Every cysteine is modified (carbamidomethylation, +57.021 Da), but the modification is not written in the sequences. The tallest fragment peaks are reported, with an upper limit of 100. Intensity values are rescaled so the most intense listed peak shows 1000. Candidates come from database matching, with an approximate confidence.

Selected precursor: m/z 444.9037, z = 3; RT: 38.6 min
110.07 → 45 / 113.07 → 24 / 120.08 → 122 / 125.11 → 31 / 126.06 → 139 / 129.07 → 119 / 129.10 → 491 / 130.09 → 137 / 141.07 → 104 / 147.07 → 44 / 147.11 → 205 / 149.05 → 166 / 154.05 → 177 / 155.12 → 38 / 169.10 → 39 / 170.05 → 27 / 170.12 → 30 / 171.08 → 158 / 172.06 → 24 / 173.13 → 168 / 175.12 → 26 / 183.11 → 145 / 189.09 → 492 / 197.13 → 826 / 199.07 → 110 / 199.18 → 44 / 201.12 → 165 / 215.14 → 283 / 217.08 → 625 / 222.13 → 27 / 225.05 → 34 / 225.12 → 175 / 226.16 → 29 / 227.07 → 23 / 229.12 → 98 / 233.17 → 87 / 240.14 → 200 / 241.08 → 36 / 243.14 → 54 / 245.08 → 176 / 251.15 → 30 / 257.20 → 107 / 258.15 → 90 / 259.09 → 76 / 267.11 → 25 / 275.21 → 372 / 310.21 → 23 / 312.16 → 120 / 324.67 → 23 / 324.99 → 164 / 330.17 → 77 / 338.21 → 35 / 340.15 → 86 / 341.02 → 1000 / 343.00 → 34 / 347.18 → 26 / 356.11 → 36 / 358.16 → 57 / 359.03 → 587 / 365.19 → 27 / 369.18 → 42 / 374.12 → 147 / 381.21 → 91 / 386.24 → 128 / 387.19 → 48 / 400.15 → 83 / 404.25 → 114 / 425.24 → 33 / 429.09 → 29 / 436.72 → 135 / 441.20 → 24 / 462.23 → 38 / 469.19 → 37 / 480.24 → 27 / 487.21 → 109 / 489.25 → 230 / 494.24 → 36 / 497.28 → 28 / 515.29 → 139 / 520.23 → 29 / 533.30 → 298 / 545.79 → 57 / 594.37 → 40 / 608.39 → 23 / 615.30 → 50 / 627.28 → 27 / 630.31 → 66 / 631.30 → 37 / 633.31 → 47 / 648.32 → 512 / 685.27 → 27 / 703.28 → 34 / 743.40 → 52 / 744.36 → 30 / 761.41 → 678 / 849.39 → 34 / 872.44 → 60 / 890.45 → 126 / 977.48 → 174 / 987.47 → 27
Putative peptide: Q[+0.9840]LLSELDEEKK [0.99]
Mods: deamidation on Q1; Calculated mass: 1331.6820 Da; Explained intensity: 44%; Backbone bonds with an ion: 9 of 10; Protein match: SH3 domain-containing kinase-binding protein 1 (SH3KBP1, Q96B97); Position in protein: 636-646; Taxon: Homo sapiens; Measured neutral mass: 1331.689 Da; Residues the ladder does not order: Q1-L2
Explained peaks: 147.11 y1, 275.21 y2, 404.25 y3, 533.30 y4, 648.32 y5, 324.67 y5++, 761.41 y6, 381.21 y6++, 890.45 y7, 977.48 y8, 489.25 y8++, 545.79 y9++, 243.14 b2, 129.10 y1-H2O, 130.09 y1-NH3, 257.20 y2-H2O, 386.24 y3-H2O, 515.29 y4-H2O, 258.15 y4-H2O++, 630.31 y5-H2O, 631.30 y5-NH3, 743.40 y6-H2O, 872.44 y7-H2O, 436.72 y7-H2O++, 480.24 y8-H2O++, 225.12 b2-H2O, 338.21 b3-H2O, 425.24 b4-H2O, 215.14 a2, 312.16 int. LSE-H2O, 330.17 int. LSE, 340.15 int. ELD-H2O, 356.11 int. DEE-H2O, 358.16 int. ELD, 369.18 int. EEK-H2O, 374.12 int. DEE, 387.19 int. EEK, 487.21 int. ELDE

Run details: The sample originates from Homo sapiens. Cleavage enzyme: trypsin. Fragmentation was done with HCD.